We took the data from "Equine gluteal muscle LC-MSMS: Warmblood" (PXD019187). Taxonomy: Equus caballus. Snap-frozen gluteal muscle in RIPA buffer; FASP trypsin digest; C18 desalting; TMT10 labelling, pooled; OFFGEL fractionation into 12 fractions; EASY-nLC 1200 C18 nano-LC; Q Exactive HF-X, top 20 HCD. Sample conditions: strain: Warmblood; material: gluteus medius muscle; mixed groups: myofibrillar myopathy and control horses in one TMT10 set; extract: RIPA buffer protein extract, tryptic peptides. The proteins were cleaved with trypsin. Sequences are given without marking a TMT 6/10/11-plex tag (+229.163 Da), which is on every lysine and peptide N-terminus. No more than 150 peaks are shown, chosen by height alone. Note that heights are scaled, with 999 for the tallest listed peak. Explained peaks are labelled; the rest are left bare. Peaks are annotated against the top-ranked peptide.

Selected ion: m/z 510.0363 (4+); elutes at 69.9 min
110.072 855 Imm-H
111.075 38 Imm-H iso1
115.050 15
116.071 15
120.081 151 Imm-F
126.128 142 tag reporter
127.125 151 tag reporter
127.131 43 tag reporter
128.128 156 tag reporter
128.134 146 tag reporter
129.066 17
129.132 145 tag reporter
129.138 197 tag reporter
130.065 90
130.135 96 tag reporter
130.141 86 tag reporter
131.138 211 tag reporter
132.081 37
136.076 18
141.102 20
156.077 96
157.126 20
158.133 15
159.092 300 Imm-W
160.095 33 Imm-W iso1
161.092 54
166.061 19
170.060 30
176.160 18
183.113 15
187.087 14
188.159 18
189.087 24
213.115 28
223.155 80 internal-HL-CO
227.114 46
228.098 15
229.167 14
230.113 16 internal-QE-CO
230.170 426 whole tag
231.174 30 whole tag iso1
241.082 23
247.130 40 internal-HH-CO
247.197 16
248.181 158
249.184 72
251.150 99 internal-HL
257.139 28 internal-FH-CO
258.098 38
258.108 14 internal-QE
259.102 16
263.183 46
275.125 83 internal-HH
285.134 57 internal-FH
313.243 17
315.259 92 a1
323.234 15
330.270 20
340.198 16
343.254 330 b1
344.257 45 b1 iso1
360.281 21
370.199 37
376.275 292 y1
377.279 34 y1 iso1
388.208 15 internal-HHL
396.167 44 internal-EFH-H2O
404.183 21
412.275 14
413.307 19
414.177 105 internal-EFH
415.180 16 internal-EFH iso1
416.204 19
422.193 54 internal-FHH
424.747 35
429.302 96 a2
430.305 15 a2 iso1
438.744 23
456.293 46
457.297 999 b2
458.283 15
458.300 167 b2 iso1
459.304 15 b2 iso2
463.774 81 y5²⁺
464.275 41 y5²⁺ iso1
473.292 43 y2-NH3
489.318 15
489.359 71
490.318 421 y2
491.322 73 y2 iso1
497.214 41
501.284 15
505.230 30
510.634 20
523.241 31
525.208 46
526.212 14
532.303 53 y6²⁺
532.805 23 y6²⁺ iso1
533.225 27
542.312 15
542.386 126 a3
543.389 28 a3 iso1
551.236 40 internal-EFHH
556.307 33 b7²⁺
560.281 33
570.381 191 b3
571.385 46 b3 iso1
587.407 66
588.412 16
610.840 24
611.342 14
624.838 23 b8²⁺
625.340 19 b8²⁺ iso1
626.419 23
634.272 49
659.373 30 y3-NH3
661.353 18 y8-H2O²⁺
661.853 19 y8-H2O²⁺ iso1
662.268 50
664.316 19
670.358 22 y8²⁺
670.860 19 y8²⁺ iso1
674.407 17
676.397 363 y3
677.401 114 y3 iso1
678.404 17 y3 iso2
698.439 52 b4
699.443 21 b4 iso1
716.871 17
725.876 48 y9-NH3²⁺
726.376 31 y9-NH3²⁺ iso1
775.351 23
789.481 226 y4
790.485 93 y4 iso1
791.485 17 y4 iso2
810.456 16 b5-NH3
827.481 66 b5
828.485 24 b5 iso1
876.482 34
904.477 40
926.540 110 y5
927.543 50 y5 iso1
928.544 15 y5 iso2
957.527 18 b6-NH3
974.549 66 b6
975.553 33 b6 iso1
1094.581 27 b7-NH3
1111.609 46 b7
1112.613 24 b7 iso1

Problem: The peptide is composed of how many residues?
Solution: The peptide is 12 residues long.

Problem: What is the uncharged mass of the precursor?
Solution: Using (m/z − 1.00728) × 4, the mass is 2036.116 Da.

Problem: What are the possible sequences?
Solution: LNLQEFHHLWNK, probability 0.99

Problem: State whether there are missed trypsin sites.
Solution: It has none.

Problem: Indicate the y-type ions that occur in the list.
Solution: y1, y2, y3, y4, y5, y6 and y8.

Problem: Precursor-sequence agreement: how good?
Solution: Computed m/z 510.0413, giving -9.8 ppm error.